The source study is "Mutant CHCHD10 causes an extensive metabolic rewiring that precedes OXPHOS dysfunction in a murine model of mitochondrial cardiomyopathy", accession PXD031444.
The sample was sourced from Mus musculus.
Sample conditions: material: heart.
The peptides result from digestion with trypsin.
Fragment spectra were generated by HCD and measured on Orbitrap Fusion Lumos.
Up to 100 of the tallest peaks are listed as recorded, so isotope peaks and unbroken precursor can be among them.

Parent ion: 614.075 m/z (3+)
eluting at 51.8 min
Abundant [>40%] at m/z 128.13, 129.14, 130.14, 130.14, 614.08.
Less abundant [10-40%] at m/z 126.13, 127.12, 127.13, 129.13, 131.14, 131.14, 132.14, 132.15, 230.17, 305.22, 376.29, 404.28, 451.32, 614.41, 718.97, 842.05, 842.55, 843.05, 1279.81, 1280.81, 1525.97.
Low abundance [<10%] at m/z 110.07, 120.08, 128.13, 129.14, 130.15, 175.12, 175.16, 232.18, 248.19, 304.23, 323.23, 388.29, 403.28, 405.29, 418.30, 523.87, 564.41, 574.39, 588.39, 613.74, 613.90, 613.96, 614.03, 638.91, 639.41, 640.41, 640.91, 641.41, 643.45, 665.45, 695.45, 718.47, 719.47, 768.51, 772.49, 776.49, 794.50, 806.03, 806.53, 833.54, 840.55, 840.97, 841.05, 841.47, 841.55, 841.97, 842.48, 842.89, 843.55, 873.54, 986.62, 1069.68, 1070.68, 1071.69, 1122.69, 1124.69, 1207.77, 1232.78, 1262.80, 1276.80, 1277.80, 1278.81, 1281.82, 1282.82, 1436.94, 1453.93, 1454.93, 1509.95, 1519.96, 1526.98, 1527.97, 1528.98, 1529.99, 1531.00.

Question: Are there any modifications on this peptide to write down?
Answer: Yes, it is modified: a TMTpro tag on the N-terminus, a TMTpro tag on K4 and a TMTpro tag on K8.

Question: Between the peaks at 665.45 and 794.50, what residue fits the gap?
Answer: That is a gap of 129.05, so it matches glutamate (E) (residue mass 129.04).

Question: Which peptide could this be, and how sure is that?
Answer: (tmtpro)-VPLK(tmtpro)ETIK(tmtpro) 99%

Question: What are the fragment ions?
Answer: [(451.32, "y1"), (564.41, "y2"), (665.45, "y3"), (794.50, "y4"), (1436.94, "y7"), (718.97, "y7^2"), (404.28, "b1"), (523.87, "b4^2"), (588.39, "b5^2"), (1276.80, "b6"), (638.91, "b6^2"), (695.45, "b7^2"), (776.49, "y4-H2O"), (376.29, "a1"), (614.08, "parent^3"), (643.45, "internal-PLK(tmtpro)"), (772.49, "internal-PLK(tmtpro)E"), (873.54, "internal-PLK(tmtpro)ET"), (986.62, "internal-PLK(tmtpro)ETI"), (305.22, "cleaved tag"), (126.13, "reporter"), (127.12, "reporter"), (127.13, "reporter"), (128.13, "reporter"), (128.13, "reporter"), (129.13, "reporter"), (129.14, "reporter"), (129.14, "reporter"), (130.14, "reporter"), (130.14, "reporter"), (130.15, "reporter"), (131.14, "reporter"), (131.14, "reporter"), (132.14, "reporter"), (132.15, "reporter"), (405.29, "b1 13C"), (614.41, "parent^3 13C"), (639.41, "b6^2 13C"), (719.47, "y7^2 13C"), (1277.80, "b6 13C"), (1278.81, "b6 13C2")]